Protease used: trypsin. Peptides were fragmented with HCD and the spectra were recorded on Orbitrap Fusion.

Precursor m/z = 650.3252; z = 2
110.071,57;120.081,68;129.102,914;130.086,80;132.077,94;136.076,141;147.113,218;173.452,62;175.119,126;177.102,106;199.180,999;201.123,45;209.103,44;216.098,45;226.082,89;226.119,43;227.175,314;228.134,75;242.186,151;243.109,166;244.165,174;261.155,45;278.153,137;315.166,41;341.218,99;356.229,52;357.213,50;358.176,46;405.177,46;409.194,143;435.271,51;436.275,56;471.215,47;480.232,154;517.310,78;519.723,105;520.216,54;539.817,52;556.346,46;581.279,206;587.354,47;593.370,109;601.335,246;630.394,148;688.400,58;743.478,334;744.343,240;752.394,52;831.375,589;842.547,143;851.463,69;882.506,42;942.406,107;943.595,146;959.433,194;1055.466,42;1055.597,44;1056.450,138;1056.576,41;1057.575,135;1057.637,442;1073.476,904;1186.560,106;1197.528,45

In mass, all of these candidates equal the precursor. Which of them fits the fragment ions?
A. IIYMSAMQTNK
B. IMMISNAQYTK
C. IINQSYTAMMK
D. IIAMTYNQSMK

C. The matched b and y ions number 5 for A, 2 for B, 12 for C and 5 for D.

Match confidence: 99%
Fragment ions: y1 147.113 | y2 278.153 | y3 409.194 | y4 480.232 | y5 581.279 | y6 744.343 | y7 831.375 | y8 959.433 | y9 1073.476 | y10 1186.560 | b2 227.175 | b3 341.218 | y1-H2O 129.102 | y1-NH3 130.086 | y8-NH3 942.406 | y8-H2O(2+) 471.215 | y9-H2O 1055.466 | y9-NH3 1056.450 | a2 199.180 | int QS 216.098 | int IN 228.134 | int NQ 243.109 | imm Y 136.076
Probably co-isolated: IKNTVILATVAR (2+, m/z 649.91): y1 175.119 | b2 242.186 | b3 356.229 | y5 517.310 | b5 556.346 | y6 630.394 | y7 743.478 | y8 842.547 | y9 943.595 | y10 1057.637